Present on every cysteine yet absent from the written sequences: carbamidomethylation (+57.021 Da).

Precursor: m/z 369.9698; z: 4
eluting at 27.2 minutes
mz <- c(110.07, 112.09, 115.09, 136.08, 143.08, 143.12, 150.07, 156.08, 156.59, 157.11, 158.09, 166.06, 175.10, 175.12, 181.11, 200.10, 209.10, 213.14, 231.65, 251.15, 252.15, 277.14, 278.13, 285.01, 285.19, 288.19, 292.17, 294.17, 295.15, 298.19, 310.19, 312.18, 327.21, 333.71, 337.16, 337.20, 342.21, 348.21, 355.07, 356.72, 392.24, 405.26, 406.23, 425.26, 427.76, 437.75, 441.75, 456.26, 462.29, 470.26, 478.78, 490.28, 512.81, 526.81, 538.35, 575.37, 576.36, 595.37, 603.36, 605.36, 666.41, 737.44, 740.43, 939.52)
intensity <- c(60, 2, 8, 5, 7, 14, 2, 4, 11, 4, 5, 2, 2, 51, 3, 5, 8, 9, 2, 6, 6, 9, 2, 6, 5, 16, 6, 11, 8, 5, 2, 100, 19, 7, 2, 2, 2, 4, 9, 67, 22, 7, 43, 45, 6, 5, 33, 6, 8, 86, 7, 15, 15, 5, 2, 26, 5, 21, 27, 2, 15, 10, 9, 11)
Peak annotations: 110.07 H immonium, 112.09 R-NH3 immonium, 115.09 internal-AA-CO, 136.08 Y immonium, 143.08 internal-AA, 143.12 a2+, 156.59 y2++, 157.11 y1-H2O+, 158.09 y1-NH3+, 175.12 y1+, 181.11 internal-HA-CO, 200.10 internal-AAG, 209.10 internal-HA, 213.14 y3++, 251.15 internal-IH, 292.17 y8+++, 294.17 y2-H2O+, 295.15 y2-NH3+, 298.19 y5++, 310.19 b3-NH3+, 312.18 y2+, 327.21 b3+, 333.71 y6++, 337.16 internal-HAAG, 406.23 b7++, 425.26 y3+, 437.75 y8++, 441.75 b8++, 462.29 a4+, 470.26 b9++, 490.28 b4+, 526.81 b10++, 538.35 y4+, 575.37 a5+, 595.37 y5+, 603.36 b5+, 666.41 y6+, 737.44 y7+, 740.43 b6+, 939.52 b9+
Call: GLRYIHAAGIIHR
ID confidence: 99%
Next best: none
Formula: C67H109N23O15 | Monoisotopic mass: 1475.8473 Da | Precursor error: +1.9 ppm | Protein match: Mitogen-activated protein kinase 12 (MAPK12, P53778) | Residues: 140-152 | Protein's organism: Homo sapiens | Measured neutral mass: 1475.850 Da | Residues the ladder does not order: G1-R3

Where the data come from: The sample is from Homo sapiens. Digestion of the proteins employed trypsin. Fragmentation mode: HCD.